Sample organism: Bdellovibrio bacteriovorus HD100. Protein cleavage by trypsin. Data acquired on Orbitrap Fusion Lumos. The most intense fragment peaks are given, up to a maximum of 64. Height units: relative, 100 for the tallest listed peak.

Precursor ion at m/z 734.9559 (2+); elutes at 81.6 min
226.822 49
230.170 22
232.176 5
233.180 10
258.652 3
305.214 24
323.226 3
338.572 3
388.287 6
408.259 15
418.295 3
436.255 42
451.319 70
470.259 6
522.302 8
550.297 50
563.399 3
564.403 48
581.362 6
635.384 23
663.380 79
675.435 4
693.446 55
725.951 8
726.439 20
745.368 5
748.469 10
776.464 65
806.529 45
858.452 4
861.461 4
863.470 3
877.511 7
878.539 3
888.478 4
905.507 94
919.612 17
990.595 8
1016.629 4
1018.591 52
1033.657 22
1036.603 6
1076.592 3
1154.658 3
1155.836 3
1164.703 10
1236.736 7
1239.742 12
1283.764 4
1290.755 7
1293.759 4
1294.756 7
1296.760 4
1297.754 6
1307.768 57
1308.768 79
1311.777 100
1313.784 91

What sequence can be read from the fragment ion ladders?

The neutral mass of the precursor (m/z 734.9559, 2+) is 1467.897 Da.

y-ion ladder, read starting at the C-terminus, from H2O plus a proton (19.018):
y1 451.319: +432.301 = K(+304.21)
y2 564.403: +113.084 = L/I
y3 693.446: +129.043 = E
y4 806.529: +113.083 = L/I
y5 919.612: +113.083 = L/I
y6 1033.657: +114.045 = N
Remainder from the last y ion to MH+: 435.25 = M with the terminal +304.21

b ions in order from the N-terminus, measured from a proton (1.007):
b1 436.255: +435.248 = M with the terminal +304.21
b2 550.297: +114.042 = N
b3 663.380: +113.083 = L/I
b4 776.464: +113.084 = L/I
b5 905.507: +129.043 = E
b6 1018.591: +113.084 = L/I
Subtract the last b ion from the whole peptide (MH+, less water): 432.30 = K(+304.21)

The matched peptide reads (+304.21)-MNLLEIK(+304.21) and has a calculated mass of 1467.898 Da. The masses do not tell L from I, so that choice is not read from the ladders.

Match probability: 99%
Peak annotations: 905.51 b5+, 663.38 b3+, 451.32 y1+, 776.46 b4+, 693.45 y3+, 1018.59 b6+, 550.30 b2+, 564.40 y2+, 806.53 y4+, 436.26 b1+, 305.21 whole tag, 635.38 a3+, 1033.66 y6+, 726.44 precursor-NH3++, 919.61 y5+, 408.26 a1+, 748.47 a4+, 522.30 a2+, 990.60 a6+, 725.95 precursor-H2O++, 877.51 a5+, 470.26 int. NLLE, 675.44 y3-H2O+, 888.48 b5-NH3+, 1016.63 y6-NH3+